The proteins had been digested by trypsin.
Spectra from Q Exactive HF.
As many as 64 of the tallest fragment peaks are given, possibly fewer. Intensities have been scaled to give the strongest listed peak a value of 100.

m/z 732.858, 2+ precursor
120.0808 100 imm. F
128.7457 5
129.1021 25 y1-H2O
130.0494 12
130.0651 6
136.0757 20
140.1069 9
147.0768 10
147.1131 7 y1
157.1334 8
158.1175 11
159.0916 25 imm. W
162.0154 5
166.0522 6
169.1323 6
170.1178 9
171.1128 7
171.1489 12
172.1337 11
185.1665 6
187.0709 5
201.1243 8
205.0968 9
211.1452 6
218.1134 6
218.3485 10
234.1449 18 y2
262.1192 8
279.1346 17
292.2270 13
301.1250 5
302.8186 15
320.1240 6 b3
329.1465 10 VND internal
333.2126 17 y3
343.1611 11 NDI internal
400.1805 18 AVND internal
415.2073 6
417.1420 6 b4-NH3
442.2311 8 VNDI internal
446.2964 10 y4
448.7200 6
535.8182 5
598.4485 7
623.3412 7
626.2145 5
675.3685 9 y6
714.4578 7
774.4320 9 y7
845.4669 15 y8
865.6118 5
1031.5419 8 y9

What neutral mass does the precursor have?
The expression (m/z − 1.00728) × 2 evaluates to 1463.701 Da.

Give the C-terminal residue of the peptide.
Lysine (K).

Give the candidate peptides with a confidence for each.
* DGFNWAVNDIVSK (0.99)

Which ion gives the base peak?
You are looking at imm. F at m/z 120.0808, which corresponds to the immonium ion of phenylalanine.

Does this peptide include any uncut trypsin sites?
No.

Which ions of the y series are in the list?
y1, y2, y3, y4, y6, y7, y8 and y9.